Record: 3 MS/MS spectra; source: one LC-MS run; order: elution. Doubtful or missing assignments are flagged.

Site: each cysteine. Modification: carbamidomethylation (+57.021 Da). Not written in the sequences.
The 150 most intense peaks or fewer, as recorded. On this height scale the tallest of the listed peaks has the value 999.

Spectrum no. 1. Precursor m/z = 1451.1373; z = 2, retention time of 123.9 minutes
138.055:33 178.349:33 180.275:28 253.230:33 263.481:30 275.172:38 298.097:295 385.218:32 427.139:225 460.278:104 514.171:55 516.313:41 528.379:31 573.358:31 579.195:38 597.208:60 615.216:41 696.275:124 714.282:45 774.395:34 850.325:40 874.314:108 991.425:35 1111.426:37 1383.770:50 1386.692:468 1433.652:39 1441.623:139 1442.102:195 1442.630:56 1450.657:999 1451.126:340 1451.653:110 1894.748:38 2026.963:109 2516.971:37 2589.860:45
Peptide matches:
#1 CHESTVCPDYQSYFHTIEELQQK isolated at M+2, 80%
#2 CHESTVCPDYQ[Deamidated]SYFHTIEELQQK isolated at M+1, 10%
The extra dalton could be deamidation or an isotope peak.
Fragment assignments (top candidate): 275.172 is y_2, 298.097 is b_2, 385.218 is y_3-H2O, 427.139 is b_3, 514.171 is b_4, 516.313 is y_4, 597.208 is b_5-H2O, 615.216 is b_5, 696.275 is b_6-H2O, 714.282 is b_6, 774.395 is y_6, 874.314 is b_7, 1441.623 is precursor-NH3++, 1894.748 is b_15-NH3

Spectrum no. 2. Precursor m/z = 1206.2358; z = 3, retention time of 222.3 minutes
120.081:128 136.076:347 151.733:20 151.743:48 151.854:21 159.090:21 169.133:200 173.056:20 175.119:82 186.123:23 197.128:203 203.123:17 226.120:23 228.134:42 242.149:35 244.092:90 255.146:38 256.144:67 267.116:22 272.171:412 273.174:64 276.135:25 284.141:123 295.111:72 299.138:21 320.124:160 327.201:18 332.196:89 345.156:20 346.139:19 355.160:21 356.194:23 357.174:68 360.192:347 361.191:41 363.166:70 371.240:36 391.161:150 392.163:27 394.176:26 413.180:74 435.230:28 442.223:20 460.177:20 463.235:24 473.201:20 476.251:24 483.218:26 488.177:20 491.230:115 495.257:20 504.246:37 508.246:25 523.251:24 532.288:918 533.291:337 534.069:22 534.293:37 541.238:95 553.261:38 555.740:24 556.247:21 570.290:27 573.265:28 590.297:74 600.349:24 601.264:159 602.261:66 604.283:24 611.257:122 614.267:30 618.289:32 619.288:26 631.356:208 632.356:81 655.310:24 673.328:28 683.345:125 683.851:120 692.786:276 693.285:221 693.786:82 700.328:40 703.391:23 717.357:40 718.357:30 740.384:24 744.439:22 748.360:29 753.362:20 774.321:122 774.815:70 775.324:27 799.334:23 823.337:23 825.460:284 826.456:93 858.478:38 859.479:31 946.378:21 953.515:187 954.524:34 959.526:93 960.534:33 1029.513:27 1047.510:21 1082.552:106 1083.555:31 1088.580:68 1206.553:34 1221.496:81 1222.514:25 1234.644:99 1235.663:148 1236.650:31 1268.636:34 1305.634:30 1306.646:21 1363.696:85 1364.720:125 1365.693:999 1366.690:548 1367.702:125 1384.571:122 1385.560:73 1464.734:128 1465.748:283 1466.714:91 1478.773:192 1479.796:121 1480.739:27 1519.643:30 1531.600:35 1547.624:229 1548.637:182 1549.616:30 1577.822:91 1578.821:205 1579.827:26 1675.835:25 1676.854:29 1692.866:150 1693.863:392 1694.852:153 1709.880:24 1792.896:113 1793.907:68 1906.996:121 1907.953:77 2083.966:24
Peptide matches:
#1 MPQEQGQM[Oxidation]FQYYPVYMVLPWEQPQQTVPR isolated at M+2, 95%
Fragment assignments: 120.081 is Imm-F, 136.076 is Imm-Y, 159.090 is Imm-W, 175.119 is y_1, 186.123 is y_3++, 228.134 is y_4-NH3++, 255.146 is y_2-NH3, 272.171 is y_2, 273.174 is y_2 isotope, 355.160 is int(PQE), 356.194 is y_6-NH3++, 360.192 is int(YPV), 371.240 is y_3, 394.176 is int(VYM), 413.180 is int(PWE), 483.218 is int(PQEQ), 491.230 is int(PVYM), 523.251 is int(YYPV), 541.238 is int(PWEQ), 590.297 is int(PVYMV), 600.349 is y_5, 602.261 is int(FQYY), 614.267 is b_5, 683.345 is y_11++, 683.851 is y_11++ isotope, 799.334 is b_7, 825.460 is y_7, 826.456 is y_7 isotope, 946.378 is b_8, 953.515 is y_8, 954.524 is y_8 isotope, 1082.552 is y_9, 1083.555 is y_9 isotope, 1221.496 is b_10, 1268.636 is y_10, 1365.693 is y_11, 1366.690 is y_11 isotope, 1367.702 is y_11 2nd isotope, 1384.571 is b_11, 1478.773 is y_12, 1547.624 is b_12, 1548.637 is b_12 isotope, 1577.822 is y_13, 1578.821 is y_13 isotope, 1579.827 is y_13 2nd isotope

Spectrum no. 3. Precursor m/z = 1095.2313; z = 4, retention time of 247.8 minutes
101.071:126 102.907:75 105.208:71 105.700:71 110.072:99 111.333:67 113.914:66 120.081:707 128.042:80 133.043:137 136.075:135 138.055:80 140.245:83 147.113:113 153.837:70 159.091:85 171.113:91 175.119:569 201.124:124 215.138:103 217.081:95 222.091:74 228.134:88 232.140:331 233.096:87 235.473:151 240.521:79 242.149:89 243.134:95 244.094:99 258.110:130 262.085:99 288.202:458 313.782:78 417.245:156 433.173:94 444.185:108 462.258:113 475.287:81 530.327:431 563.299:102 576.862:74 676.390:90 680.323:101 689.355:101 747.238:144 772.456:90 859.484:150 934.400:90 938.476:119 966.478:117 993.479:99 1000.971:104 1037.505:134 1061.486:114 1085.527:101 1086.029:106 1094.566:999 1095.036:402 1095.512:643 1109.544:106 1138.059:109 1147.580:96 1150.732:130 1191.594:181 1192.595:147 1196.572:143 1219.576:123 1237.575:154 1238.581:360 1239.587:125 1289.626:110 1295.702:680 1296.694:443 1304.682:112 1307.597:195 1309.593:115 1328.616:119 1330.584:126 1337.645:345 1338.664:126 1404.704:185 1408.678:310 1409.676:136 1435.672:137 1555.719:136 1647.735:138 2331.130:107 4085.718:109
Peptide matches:
#1 QDVEQWFQAQSEGISLQDM[Oxidation]SCSEELQCCQSEILELR isolated at M+1, 60%
#2 QDVEQ[Deamidated]WFQAQSEGISLQDM[Oxidation]SCSEELQCCQSEILELR, 15%
The extra dalton could be deamidation or an isotope peak.
Fragment assignments (top candidate): 101.071 is a_1, 120.081 is Imm-F, 133.043 is Imm-C(cam), 159.091 is Imm-W, 175.119 is y_1, 244.094 is b_2, 288.202 is y_2, 417.245 is y_3, 444.185 is int(EQW), 530.327 is y_4, 772.456 is y_6, 859.484 is y_7, 1061.486 is b_8, 1147.580 is y_9, 1307.597 is y_10, 1330.584 is b_11-NH3, 1435.672 is y_11

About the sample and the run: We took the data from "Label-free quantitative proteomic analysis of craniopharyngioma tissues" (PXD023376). Species of origin: Homo sapiens. Label-free proteomic comparison of the two craniopharyngioma subtypes, adamantinomatous (ACP) and papillary (PCP), using frozen tumor tissue. Six ACP and six PCP tumors were each analysed by single-run LC-MS/MS to find subtype-associated protein changes. Sample conditions: material: tumor tissue; clinical group: adamantinomatous craniopharyngioma. Protease used: trypsin. Instrument used: Q Exactive Plus. Fragmentation used: HCD.